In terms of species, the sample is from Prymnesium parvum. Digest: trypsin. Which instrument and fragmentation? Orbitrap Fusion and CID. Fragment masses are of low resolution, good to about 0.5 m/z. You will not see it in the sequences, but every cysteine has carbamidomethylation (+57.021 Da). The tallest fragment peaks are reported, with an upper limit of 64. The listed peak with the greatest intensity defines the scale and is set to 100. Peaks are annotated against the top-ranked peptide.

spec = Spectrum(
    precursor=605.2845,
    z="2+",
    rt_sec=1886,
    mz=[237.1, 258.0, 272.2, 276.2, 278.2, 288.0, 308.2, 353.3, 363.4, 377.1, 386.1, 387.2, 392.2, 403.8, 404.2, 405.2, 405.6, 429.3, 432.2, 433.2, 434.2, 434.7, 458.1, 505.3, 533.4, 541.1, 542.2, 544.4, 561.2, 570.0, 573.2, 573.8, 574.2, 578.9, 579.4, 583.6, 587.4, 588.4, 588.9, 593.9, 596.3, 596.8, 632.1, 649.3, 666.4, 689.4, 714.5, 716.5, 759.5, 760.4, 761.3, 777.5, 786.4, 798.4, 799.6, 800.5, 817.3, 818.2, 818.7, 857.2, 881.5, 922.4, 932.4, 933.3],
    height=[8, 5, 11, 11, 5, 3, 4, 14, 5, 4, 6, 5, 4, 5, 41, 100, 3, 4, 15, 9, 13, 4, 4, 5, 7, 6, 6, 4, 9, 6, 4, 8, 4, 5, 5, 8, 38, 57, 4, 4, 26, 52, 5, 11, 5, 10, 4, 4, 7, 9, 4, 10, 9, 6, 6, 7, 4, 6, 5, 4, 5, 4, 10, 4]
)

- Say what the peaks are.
  278.2 [y2 +MK], 392.2 [y3 +N], 649.3 [y5 +QE], 786.4 [y6 +H], 429.3 [y7(2+) +A], 353.3 [b3 +(-17.03)-QLQ], 561.2 [b5 +AH], 689.4 [b6 +Q], 932.4 [b8 +EN], 544.4 [b5-NH3], 596.3 [p-H2O(2+)], 933.3 [b8 13C]

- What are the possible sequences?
  (-17.03)-QLQAHQENMK
Estimated confidence: firm, 99%
Competing matches: none found